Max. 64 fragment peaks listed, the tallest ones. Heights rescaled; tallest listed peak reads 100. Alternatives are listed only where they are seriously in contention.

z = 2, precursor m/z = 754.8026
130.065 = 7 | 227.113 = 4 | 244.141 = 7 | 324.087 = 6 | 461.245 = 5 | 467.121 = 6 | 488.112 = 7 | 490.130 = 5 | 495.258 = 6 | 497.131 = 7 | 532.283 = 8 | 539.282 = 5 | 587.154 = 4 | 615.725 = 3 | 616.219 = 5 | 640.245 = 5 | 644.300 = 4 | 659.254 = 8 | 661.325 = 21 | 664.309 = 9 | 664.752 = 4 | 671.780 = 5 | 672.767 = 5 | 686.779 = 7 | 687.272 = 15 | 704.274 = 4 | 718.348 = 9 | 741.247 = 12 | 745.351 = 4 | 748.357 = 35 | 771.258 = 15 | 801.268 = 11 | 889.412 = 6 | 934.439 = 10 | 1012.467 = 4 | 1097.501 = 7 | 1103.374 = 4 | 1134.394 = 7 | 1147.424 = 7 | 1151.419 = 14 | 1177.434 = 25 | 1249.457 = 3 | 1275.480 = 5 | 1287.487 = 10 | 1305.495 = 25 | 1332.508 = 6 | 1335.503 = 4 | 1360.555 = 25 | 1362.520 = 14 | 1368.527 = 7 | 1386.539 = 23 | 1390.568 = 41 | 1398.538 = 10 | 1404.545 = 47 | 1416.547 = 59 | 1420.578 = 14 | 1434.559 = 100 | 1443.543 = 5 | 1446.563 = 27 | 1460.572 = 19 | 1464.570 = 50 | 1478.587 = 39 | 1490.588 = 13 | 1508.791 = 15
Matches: unknown

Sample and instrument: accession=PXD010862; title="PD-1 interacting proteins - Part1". Source organism: Mus musculus. Conditions of this sample: material: CD4+ effector T cells; extract: Strep-Tactin affinity purification of PD-1 complexes. enzyme=trypsin. Instrument = Orbitrap Fusion Lumos. Fragments with a clear isotope pattern were recalculated as singly charged ions.